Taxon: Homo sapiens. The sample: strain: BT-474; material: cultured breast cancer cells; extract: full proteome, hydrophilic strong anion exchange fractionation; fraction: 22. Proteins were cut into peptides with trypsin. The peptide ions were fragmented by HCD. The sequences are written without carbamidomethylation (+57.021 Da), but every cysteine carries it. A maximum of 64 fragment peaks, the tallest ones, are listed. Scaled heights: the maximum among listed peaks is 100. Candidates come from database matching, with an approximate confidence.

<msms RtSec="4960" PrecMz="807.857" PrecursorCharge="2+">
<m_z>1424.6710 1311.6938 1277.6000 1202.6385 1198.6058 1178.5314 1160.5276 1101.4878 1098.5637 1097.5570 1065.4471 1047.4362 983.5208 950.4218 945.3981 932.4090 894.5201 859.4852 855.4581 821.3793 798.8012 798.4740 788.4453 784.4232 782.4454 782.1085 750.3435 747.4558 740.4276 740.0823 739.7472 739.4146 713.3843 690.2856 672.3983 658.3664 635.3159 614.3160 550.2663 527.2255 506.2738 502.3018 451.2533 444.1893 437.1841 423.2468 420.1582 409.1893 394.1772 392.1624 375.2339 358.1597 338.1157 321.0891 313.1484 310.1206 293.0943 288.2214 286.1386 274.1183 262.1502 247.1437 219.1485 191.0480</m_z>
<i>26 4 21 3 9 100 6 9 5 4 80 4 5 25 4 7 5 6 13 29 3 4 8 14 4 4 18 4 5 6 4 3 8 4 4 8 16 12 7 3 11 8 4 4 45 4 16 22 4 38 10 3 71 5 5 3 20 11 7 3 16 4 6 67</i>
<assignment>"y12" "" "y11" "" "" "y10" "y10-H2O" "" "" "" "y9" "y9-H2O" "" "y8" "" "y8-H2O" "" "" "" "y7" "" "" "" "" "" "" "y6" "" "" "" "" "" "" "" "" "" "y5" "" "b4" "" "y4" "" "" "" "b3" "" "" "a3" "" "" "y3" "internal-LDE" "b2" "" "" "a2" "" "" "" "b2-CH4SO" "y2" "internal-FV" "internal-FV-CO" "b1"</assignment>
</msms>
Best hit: [+43.0058]-M[+15.9949]FVLDEADEMLSR
Confidence in the match: 0.99
Modified residues: carbamylation on the N-terminus and oxidation on M1
Elemental formula: C67H107N17O25S2
Monoisotopic mass: 1613.7065 Da
Share of listed intensity explained: 67%